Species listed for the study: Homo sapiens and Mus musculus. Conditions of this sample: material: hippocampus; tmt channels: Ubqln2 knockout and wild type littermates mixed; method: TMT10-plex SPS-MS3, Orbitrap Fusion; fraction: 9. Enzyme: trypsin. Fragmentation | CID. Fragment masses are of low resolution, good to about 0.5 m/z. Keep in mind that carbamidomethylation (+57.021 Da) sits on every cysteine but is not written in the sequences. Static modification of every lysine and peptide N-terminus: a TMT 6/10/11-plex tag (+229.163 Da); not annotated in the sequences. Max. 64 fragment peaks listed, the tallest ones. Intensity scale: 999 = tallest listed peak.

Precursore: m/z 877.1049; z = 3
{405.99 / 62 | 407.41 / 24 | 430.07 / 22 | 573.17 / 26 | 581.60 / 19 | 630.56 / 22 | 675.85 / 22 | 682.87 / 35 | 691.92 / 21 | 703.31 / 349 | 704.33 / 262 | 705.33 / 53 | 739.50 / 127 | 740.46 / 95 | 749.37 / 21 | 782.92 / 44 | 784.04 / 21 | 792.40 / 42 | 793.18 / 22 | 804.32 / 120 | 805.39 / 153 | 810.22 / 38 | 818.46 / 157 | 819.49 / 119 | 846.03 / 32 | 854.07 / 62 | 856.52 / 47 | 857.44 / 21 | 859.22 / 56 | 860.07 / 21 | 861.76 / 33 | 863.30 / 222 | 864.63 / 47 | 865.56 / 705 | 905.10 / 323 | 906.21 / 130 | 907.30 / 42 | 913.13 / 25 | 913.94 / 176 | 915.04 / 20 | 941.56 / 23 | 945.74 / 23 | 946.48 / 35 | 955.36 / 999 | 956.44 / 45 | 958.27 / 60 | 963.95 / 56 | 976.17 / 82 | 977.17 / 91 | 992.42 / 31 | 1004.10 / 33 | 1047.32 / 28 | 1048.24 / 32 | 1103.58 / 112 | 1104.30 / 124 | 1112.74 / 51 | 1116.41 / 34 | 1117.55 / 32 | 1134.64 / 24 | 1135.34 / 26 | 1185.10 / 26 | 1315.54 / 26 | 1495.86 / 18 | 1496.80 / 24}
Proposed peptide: AESTSSISSTN(deam)SLSAATTPTVGSSR
Assignment confidence: 80%
Alternative assignments: none found
Observed mass: 2628.293 Da
Annotated peaks:
405.99 y4
430.07 b2
703.31 y7
739.50 b13-H2O^2
804.32 y8
818.46 b15-H2O^2
863.30 y18^2 or b16^2
905.10 y9 or b7
913.94 b17^2
955.36 b18-H2O^2 or b18-NH3^2
958.27 y10-H2O
963.95 b18^2
976.17 y10
992.42 b8
1047.32 y11
1103.58 b21-H2O^2
1116.41 y12-H2O